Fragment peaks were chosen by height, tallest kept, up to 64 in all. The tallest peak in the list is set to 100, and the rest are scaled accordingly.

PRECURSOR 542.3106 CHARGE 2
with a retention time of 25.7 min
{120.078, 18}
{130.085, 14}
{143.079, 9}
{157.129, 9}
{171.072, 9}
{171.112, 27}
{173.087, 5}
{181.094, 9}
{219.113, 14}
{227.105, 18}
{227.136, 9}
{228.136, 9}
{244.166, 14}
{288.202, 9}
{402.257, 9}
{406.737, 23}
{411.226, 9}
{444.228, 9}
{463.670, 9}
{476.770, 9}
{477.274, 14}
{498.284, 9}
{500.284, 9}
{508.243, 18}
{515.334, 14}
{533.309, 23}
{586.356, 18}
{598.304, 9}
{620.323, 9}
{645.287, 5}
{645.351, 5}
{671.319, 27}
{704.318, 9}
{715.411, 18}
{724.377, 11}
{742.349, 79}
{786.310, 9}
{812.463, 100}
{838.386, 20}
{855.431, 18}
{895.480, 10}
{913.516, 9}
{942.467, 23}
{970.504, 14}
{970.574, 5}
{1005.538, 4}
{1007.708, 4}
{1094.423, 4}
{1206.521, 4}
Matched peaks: 288.202 is y2 +LR | 515.334 is y4 +LN | 586.356 is y5 +A | 715.411 is y6 +E | 812.463 is y7 +P | 406.737 is y7 2+ | 913.516 is y8 +T | 171.112 is b2 +IG | 476.770 is y9-H2O 2+ | 244.166 is a3 | 533.309 is precursor-H2O 2+ | 411.226 is internal-PEAL
Assignment: IGTPEALNLR
Reliability: almost certain
Mods: none; Precursor error: -1.6 ppm; Matched intensity: 37%; Cleavages seen: 6 of 9; Organism: Cicer arietinum

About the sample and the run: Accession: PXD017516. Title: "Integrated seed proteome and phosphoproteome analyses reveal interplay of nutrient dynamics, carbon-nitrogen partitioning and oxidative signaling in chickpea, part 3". Species of origin: Cicer arietinum. Phosphoproteome study of chickpea seeds across three sequential developmental phases (nutrient synthesis, accumulation and utilization), spanning the photoheterotrophic developing seed to mature and germinating seeds. TiO2-enriched phosphopeptides from each phase were analysed in triplicate. Proteins were cut into peptides with trypsin. Data were collected on TripleTOF 6600.